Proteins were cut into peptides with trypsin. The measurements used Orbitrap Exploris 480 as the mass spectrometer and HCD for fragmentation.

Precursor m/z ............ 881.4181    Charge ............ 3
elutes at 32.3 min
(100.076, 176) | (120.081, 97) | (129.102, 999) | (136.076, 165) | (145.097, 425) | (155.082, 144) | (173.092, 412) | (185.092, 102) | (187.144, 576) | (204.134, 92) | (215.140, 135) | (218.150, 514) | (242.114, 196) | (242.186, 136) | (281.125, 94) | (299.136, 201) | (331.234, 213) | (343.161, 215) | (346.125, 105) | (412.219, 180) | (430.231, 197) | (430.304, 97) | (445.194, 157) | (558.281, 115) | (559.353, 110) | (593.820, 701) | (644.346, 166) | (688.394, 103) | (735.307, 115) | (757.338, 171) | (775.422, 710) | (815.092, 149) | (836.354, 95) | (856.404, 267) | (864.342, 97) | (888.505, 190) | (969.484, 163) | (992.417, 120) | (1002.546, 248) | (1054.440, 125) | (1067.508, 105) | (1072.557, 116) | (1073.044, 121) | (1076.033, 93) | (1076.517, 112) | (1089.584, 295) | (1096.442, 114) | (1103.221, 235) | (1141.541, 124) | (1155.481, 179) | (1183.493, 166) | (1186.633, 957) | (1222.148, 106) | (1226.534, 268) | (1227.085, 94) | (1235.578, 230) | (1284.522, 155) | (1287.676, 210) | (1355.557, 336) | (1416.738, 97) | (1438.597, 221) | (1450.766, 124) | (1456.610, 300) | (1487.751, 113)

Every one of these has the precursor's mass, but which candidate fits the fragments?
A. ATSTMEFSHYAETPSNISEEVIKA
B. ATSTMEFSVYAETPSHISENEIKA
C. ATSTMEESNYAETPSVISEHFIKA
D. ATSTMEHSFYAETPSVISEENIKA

Candidate A.

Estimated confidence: high
Identified fragments: imm. F (120.081), imm. Y (136.076), a2+ (145.097), b2-H2O+ (155.082), b2+ (173.092), internal PS (185.092), y2+ (218.150), b3-H2O+ (242.114), internal IK (242.186), internal PSN-H2O (281.125), internal PSN (299.136), y3+ (331.234), b4-H2O+ (343.161), internal SEE (346.125), internal PSNI (412.219), y4+ (430.304), internal SEEV (445.194), y5+ (559.353), y11++ (593.820), y12++ (644.346), y6+ (688.394), y7+ (775.422), y8+ (888.505), b9+ (992.417), y9+ (1002.546), y19-NH3++ (1067.508), y10-NH3+ (1072.557), y10+ (1089.584), y20++ (1141.541), b10+ (1155.481), y11+ (1186.633), y22++ (1235.578), y12+ (1287.676), b12+ (1355.557), y13+ (1416.738), b13-H2O+ (1438.597), b13+ (1456.610), y14+ (1487.751)